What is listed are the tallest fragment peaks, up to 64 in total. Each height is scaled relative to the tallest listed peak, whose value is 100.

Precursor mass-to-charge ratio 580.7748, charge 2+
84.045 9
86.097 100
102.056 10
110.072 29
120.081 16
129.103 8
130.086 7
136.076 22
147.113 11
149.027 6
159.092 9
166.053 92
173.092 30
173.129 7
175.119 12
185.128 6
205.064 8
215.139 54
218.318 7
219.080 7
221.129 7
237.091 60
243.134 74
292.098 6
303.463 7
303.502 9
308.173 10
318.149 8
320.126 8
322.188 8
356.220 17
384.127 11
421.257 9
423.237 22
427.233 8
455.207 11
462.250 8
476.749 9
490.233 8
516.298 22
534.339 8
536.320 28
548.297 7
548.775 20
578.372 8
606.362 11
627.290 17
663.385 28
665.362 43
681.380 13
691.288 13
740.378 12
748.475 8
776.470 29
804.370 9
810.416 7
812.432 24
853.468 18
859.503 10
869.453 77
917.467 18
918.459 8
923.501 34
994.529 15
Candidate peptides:
1) SGM[+15.9949]GFELTFR (99%)
Modified residues: oxidation on M3 | Elemental formula: C51H77N13O16S | Calculated mass: 1159.5332 Da | Intensity explained: 30% | Protein match: Suppressor of fused homolog (Su(fu), Q9VG38) | Protein's organism: Drosophila melanogaster | Precursor neutral mass: 1159.535 Da | Residues the ladder does not order: S1-M3
What each peak is: 84.045 is E-H2O immonium, 86.097 is L/I immonium, 102.056 is E immonium, 120.081 is F immonium, 175.119 is y1+, 292.098 is b3+, 322.188 is y2+, 423.237 is y3+, 536.320 is y4+, 548.775 is p-CH4SO++, 665.362 is y5+, 812.432 is y6+, 869.453 is y7+

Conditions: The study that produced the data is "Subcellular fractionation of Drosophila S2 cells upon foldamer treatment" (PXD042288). Biological source: Drosophila melanogaster. Cells were separated with a subcellular protein fractionation kit with an adapted MNase step, then digested by iST with SP3. Peptides were run on nanoLC C18 with a 50-min gradient and DDA on a Q Exactive HF or Orbitrap Exploris 480. Conditions of this sample: material: cultured cells; medium: Schneider's Drosophila medium; time: 48 h. enzyme=trypsin. These are HCD spectra acquired on Q Exactive HF.